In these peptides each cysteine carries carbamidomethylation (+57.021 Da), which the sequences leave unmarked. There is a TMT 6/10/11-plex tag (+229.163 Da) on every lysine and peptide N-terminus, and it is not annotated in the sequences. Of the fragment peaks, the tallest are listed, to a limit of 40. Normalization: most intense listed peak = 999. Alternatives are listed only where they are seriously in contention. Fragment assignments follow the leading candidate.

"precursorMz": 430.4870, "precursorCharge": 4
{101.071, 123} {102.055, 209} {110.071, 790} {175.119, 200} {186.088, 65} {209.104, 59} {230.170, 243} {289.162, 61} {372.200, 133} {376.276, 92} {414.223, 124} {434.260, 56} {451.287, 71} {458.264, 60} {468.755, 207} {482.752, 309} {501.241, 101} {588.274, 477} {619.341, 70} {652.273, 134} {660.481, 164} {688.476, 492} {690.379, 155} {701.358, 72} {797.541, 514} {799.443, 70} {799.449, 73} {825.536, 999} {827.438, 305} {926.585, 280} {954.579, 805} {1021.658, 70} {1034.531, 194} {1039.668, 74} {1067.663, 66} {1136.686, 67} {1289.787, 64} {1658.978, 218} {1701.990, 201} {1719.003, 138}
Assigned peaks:
m/z 175.119: y1
m/z 289.162: y2
m/z 652.273: y5
m/z 688.476: b2
m/z 825.536: b3
m/z 954.579: b4
m/z 1067.663: b5
m/z 372.200: y3-CH4SO
m/z 501.241: y4-CH4SO
m/z 588.274: y5-CH4SO
m/z 701.358: y6-CH4SO
m/z 1136.686: b6-H2O
m/z 660.481: a2
m/z 797.541: a3
m/z 926.585: a4
m/z 1039.668: a5
m/z 102.055: imm E
m/z 110.071: imm H
m/z 230.170: tag ion
Suggested sequence: TKHEISEM[Oxidation]NR
Match probability: 0.99
Alternative assignments: none found
PTMs: oxidation on M8 | Formula: C66[13C]8H125N19[15N]2O23S | Mass error: +0.1 ppm | Share of listed intensity explained: 68% | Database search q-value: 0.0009 | Protein match: Keratin, type II cytoskeletal 5 (KRT5, P13647) | Position in protein: 382-391 | Precursor neutral mass: 1717.919 Da | Termini: one end was not made by the enzyme | Stretches of unproven order: T1-K2, S6-M8

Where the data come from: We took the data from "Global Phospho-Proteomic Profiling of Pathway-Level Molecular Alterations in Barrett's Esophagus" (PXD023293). The sample material stems from Homo sapiens. Recorded for this sample: material: esophageal biopsy; multiplexed: Barrett's esophagus, paired adjacent normal and non-Barrett's control biopsies. Proteins were digested with trypsin. Instrument for these spectra: Q Exactive HF-X. Charge deconvolution was applied to those fragments whose charge was readable.